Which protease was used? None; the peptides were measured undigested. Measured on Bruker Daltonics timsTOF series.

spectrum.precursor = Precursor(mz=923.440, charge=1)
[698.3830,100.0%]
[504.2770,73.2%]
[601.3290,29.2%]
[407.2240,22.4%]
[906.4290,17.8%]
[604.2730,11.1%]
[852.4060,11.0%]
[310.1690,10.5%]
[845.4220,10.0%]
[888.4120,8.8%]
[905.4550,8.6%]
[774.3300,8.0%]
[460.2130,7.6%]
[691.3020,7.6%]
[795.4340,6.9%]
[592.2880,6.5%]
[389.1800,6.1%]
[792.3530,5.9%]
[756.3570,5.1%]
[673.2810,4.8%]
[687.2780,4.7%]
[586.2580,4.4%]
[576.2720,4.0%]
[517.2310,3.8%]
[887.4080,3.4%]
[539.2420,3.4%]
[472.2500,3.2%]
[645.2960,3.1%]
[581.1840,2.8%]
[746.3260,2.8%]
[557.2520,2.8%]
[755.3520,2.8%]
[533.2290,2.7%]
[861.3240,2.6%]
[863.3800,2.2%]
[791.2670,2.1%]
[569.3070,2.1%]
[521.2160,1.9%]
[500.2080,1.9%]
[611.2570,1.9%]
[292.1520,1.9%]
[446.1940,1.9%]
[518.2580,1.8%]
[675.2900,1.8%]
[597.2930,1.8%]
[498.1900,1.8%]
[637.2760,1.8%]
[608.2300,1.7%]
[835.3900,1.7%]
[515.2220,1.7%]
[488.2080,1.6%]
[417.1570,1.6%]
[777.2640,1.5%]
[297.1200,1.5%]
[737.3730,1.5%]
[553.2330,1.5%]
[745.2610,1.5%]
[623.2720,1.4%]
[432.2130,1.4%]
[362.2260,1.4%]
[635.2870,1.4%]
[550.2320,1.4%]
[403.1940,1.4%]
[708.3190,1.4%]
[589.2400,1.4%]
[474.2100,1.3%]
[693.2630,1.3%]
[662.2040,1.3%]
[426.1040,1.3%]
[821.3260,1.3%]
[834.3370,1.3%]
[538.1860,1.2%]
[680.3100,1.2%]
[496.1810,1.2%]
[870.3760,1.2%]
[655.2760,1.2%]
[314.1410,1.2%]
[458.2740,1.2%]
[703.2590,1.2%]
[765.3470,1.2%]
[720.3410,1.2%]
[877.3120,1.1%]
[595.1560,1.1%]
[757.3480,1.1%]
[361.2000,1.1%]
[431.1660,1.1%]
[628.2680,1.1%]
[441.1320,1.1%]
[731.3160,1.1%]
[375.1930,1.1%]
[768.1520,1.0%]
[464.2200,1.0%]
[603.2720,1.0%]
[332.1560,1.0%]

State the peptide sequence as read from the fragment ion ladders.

A neutral mass of 922.433 Da follows from the precursor at m/z 923.440 with charge 1+.

y fragments, read from the C-terminus, starting with one water and one proton (19.018):
y ion 407.2240: +388.2062 = a gap of unknown composition
y ion 592.2880: +185.0640 = a gap (could be A + N, or G + Q, in either order)
y ion 755.3520: +163.0640 = Y
y ion 852.4060: +97.0540 = P
From the end of the y ladder to the whole peptide (MH+): 71.03 = A

In the b series, reading runs from the N-terminus and begins at a proton (1.007):
b ion 332.1560: +331.1487 = a gap of unknown composition
b ion 460.2130: +128.0570 = Q
b ion 517.2310: +57.0180 = G
b ion 604.2730: +87.0420 = S
b ion 691.3020: +87.0290 = S
b ion 792.3530: +101.0510 = T
Delta (MH+ - H2O - last b): 113.08 = L/I

So the match is APYQGSSTL, and its mass works out to 922.440 Da. These steps cannot tell L from I.

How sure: firm
Assignments:
| m/z | ion |
|---|---|
| 332.1560 | b3 |
| 389.1800 | int(PYQ) |
| 407.2240 | y4 |
| 446.1940 | int(PYQG) |
| 460.2130 | b4 |
| 464.2200 | y5 |
| 500.2080 | b5-NH3 |
| 517.2310 | b5 |
| 533.2290 | int(PYQGS) |
| 576.2720 | a6 |
| 586.2580 | b6-H2O |
| 592.2880 | y6 |
| 604.2730 | b6 |
| 673.2810 | b7-H2O |
| 691.3020 | b7 |
| 737.3730 | y7-H2O |
| 755.3520 | y7 |
| 774.3300 | b8-H2O |
| 792.3530 | b8 |
| 835.3900 | y8-NH3 |
| 852.4060 | y8 |
| 905.4550 | parent-H2O |
| 906.4290 | parent-NH3 |